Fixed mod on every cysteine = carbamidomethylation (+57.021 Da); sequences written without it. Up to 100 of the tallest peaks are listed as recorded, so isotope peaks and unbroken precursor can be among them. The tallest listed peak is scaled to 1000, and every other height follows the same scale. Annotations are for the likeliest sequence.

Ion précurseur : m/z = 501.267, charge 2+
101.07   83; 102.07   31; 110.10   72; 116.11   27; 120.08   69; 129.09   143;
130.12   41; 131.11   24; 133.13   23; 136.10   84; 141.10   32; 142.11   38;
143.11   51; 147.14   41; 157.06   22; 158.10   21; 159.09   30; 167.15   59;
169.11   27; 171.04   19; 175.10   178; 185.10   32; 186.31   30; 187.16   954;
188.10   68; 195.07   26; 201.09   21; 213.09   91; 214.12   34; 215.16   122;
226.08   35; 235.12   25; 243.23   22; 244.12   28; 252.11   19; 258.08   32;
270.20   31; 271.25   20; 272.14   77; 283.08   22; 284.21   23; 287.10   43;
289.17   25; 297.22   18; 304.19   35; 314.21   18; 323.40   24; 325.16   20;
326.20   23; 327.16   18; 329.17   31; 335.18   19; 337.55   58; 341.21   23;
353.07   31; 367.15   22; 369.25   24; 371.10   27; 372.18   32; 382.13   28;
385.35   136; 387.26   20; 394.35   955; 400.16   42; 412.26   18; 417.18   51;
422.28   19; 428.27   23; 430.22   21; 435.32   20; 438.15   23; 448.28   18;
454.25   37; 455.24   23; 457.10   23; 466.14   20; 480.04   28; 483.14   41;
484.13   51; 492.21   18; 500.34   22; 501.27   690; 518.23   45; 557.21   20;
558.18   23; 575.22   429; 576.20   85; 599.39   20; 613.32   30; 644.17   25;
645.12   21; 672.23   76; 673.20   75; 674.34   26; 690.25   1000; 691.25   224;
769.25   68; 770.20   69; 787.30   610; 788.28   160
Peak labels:
ion	m/z
y(1)-H2O	157.06
y(1)	175.10
a(2)	187.16
b(2)	215.16
a(3)	284.21
y(2)-NH3	287.10
y(7)-H2O(2+)	385.35
y(7)(2+)	394.35
y(3)-NH3	400.16
y(3)	417.18
b(5)-H2O	466.14
b(5)	484.13
y(4)	518.23
y(5)-NH3	558.18
y(5)	575.22
y(5) isotope	576.20
y(6)-H2O	672.23
y(6)	690.25
y(6) isotope	691.25
y(7)	787.30
y(7) isotope	788.28
Best candidate: TLPN(deam)GTIER
Confidence: 0.99
PTMs: deamidation on N4; Chemical formula: C42H72N12O16; Theoretical neutral mass: 1000.5189 Da; Explained intensity: 61%; Neutral mass: 1000.519 Da

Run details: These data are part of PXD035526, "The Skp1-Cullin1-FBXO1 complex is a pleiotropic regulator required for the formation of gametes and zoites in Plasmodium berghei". This sample is of Plasmodium berghei anka origin. Recorded for this sample: strain: ANKA; extract: anti-HA co-immunoprecipitation. Fragment masses are of low resolution, good to about 0.5 m/z.